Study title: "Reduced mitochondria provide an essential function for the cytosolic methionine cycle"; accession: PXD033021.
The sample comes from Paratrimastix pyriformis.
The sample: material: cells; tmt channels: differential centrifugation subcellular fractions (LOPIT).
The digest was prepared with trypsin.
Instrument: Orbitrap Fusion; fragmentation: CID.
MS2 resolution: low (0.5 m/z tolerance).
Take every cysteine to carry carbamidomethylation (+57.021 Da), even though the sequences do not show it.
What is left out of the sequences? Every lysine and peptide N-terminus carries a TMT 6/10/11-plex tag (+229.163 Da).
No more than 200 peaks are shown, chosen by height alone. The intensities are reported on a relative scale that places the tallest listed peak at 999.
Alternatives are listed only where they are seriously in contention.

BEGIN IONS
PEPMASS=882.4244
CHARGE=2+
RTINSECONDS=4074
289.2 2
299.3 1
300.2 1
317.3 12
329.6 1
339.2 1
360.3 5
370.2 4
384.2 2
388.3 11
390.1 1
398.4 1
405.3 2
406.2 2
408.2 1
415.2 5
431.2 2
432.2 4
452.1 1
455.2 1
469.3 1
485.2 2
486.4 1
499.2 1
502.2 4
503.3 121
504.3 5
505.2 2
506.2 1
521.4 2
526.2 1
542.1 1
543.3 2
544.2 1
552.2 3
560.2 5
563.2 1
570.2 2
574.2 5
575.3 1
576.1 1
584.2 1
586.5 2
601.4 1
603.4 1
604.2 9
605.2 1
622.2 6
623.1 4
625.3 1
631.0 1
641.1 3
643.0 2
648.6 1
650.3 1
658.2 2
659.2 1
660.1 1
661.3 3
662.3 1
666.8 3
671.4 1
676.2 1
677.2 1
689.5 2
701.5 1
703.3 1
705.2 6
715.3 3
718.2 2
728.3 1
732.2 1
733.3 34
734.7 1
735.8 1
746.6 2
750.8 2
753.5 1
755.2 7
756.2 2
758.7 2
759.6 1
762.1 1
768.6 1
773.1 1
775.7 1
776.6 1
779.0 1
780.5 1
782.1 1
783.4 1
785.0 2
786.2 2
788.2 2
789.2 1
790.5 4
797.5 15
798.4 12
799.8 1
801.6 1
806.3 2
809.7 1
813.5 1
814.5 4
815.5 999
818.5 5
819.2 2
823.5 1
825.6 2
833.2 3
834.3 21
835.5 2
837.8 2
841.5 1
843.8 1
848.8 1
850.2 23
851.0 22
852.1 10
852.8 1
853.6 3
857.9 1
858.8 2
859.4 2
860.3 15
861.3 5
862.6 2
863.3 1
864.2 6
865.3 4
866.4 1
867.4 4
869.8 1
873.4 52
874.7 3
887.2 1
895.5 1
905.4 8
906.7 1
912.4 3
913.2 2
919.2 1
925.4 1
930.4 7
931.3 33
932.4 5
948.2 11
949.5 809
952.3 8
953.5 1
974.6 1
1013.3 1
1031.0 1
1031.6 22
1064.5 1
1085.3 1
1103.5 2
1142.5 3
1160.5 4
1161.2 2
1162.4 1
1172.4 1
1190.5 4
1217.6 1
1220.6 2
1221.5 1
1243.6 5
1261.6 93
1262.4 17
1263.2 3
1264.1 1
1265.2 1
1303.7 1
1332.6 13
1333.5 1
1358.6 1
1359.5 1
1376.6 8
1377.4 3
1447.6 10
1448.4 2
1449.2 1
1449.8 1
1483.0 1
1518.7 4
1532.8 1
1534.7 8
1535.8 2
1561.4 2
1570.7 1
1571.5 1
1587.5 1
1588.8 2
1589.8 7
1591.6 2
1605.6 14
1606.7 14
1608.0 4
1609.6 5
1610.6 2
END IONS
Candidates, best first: {"SADTETDPGSAAWAR": 0.99}
PTMs: only the fixed ones
Formula: C71[13C]4H115N20[15N]O28
Calculated monoisotopic mass: 1762.8325 Da
Explained intensity: 79%
Cleavages seen: 3 of 14
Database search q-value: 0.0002
Source protein: von Willebrand factor type A domain protein (PAPYR_825, A0ABQ8UZ18)
Protein positions: 578-592
Organism: Paratrimastix pyriformis
Order taken from the database: S1-E5, P8-R15
Annotation: 503.3 -> y4 or b3 | 733.3 -> b5 | 815.5 -> y8 | 834.3 -> b6 | 835.5 -> b6 isotope | 873.4 -> prec-H2O^2 | 931.3 -> b7-H2O | 932.4 -> b7-H2O isotope | 949.5 -> b7 | 1031.6 -> y10 | 1261.6 -> y12 or b11